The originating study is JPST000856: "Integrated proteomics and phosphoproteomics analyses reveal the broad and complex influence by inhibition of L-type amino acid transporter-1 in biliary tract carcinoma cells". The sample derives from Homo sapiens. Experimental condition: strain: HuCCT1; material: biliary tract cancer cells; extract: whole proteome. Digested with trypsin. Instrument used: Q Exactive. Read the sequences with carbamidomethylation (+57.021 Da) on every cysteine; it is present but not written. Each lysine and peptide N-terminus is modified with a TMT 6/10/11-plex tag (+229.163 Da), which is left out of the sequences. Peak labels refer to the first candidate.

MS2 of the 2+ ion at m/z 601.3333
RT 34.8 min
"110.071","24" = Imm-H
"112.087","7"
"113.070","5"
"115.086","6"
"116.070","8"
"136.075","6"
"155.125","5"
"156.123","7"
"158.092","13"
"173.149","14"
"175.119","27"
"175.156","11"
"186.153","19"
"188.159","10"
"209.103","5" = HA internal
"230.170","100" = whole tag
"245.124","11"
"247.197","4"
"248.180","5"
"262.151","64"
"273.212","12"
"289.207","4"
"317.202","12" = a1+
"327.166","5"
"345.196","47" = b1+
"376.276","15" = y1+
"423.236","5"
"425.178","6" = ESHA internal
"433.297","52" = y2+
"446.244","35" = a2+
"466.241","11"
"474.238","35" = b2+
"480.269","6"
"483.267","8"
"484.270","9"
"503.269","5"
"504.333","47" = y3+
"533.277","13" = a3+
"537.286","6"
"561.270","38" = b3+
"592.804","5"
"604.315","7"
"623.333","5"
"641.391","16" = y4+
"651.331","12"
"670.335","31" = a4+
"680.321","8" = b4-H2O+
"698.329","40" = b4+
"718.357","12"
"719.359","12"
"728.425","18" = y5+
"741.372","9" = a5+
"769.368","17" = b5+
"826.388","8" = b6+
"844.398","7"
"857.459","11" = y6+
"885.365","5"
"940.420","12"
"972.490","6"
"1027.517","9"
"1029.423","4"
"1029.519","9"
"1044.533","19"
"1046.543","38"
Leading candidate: DESHAGK
Posterior probability: 99%
Alternative assignments: -
Monoisotopic mass: 1200.6504 Da; Mass error: +1.3 ppm; Explained intensity: 56%; Neutral mass: 1200.652 Da; Residues whose order the peaks leave open: none
Likely interfering peptide: SYGNSSDSR, charge 2, m/z 601.29; its peaks: y1+ 175.119, y2+ 262.151, b3+ 537.286, b4+ 651.331, y8+ 885.365, b7+ 940.420